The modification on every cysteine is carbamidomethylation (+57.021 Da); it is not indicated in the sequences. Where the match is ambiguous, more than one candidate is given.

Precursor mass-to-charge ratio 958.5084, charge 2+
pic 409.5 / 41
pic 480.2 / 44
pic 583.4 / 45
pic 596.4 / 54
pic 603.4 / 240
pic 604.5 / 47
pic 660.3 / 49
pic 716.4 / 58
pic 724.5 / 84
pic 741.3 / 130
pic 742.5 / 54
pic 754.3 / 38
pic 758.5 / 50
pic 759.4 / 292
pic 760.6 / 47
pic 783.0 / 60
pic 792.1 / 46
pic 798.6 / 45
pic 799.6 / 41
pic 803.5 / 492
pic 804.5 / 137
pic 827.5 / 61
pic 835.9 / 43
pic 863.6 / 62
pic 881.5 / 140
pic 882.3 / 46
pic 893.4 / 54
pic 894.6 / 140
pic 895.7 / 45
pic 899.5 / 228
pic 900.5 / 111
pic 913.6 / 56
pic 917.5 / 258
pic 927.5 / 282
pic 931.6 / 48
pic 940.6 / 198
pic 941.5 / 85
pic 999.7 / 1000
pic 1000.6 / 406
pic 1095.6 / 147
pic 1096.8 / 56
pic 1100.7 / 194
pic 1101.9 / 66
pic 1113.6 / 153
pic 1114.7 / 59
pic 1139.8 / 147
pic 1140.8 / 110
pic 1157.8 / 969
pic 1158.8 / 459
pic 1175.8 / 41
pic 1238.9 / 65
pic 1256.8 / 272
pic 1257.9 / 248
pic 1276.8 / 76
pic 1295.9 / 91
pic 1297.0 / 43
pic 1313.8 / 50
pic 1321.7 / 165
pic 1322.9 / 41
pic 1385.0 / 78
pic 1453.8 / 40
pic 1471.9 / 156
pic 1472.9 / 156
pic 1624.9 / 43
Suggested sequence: SSAAQSQVGTPVSLSQLQK
ID confidence: near certain, 99%
Close rivals: none
PTMs: none
Molecular formula: C80H138N24O30
Calculated monoisotopic mass: 1915.0011 Da
Share of listed intensity explained: 74%
Protein match: Peptidoglycan endopeptidase LytE (HNR31_002830, A0A7V9Z8J9)
Position in protein: 287-305
Observed mass: 1915.002 Da
Order not shown by the fragments: S1-Q5, S6-Q7, P11-V12, S15-K19
Annotated peaks: 603.4 y5+ | 604.5 y5+ M+1 | 660.3 b7+ | 716.4 y6+ | 741.3 b8-H2O+ | 759.4 b8+ | 760.6 b8+ M+1 | 803.5 y7+ | 804.5 y7+ M+1 | 899.5 b10-H2O+ | 917.5 b10+ | 999.7 y9+ | 1000.6 y9+ M+1 | 1095.6 b12-H2O+ | 1096.8 b12-H2O+ M+1 | 1100.7 y10+ | 1101.9 y10+ M+1 | 1113.6 b12+ | 1114.7 b12+ M+1 | 1139.8 y11-H2O+ | 1140.8 y11-H2O+ M+1 | 1157.8 y11+ | 1158.8 y11+ M+1 | 1256.8 y12+ | 1257.9 y12+ M+1 | 1295.9 b14-H2O+ | 1297.0 b14-H2O+ M+1 | 1313.8 b14+ | 1453.8 y14-H2O+ | 1471.9 y14+ | 1472.9 y14+ M+1 | 1624.9 b17-NH3+

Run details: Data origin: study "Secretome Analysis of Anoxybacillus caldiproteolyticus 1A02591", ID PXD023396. The analysed material came from Thermaerobacillus caldiproteolyticus. Sample conditions: strain: 1A02591; material: culture supernatant (secretome); medium: casein medium (0.3% casein, 0.2% yeast extract, artificial seawater, pH 7.5); time: 12 h growth at 55°C; extract: TCA/acetone precipitated proteins, trypsin digest; genome: JAEILW000000000. The proteins were cleaved with trypsin. Peptides were fragmented with CID and the spectra were recorded on LTQ Orbitrap Elite. Expect fragment mass errors of up to 0.5 m/z.